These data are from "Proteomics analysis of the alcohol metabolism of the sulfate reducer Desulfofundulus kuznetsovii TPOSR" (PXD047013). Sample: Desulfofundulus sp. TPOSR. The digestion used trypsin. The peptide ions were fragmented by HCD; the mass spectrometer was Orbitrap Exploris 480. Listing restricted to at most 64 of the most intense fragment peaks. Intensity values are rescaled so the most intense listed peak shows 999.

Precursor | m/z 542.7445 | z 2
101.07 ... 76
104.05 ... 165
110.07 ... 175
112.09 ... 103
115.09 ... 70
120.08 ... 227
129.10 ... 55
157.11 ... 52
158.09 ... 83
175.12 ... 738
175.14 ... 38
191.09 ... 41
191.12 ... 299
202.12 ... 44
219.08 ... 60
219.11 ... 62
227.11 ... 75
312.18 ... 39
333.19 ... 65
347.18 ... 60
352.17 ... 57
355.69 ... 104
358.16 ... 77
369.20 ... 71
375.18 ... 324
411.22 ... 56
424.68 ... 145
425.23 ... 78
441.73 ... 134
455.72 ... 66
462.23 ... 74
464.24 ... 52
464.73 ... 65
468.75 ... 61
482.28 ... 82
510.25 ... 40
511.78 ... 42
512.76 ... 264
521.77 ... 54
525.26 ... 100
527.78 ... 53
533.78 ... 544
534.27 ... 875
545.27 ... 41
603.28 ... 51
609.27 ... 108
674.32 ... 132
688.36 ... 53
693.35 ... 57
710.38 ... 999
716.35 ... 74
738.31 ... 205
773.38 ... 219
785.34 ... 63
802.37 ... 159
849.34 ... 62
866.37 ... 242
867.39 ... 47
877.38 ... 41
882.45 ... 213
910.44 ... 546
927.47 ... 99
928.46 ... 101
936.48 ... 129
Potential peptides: {"AFQEM[+15.9949]EGTR": "very high, 99%"}
Modifications: oxidation on M5
Chemical formula: C44H69N13O17S
Precursor error: +8.2 ppm
Matched intensity: 30%
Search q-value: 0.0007
From protein: 3-isopropylmalate dehydratase large subunit (leuC, A0A1M6ISZ5)
Position in protein: 44-52
Neutral mass: 1083.474 Da
Stretches of unproven order: A1-F2, G7-T8
Peak labels: 175.12 is y1 | 191.12 is a2 | 866.37 is y7 | 120.08 is immonium F | 738.31 is y6 | 104.05 is immonium M | 802.37 is y7-CH4SO | 424.68 is y7-H2O²⁺ | 609.27 is y5 | 112.09 is immonium R-NH3 | 158.09 is y1-NH3 | 101.07 is immonium Q | 462.23 is y4 | 333.19 is y3 | 219.11 is b2 | 849.34 is y7-NH3 | 157.11 is y1-H2O | 545.27 is y5-CH4SO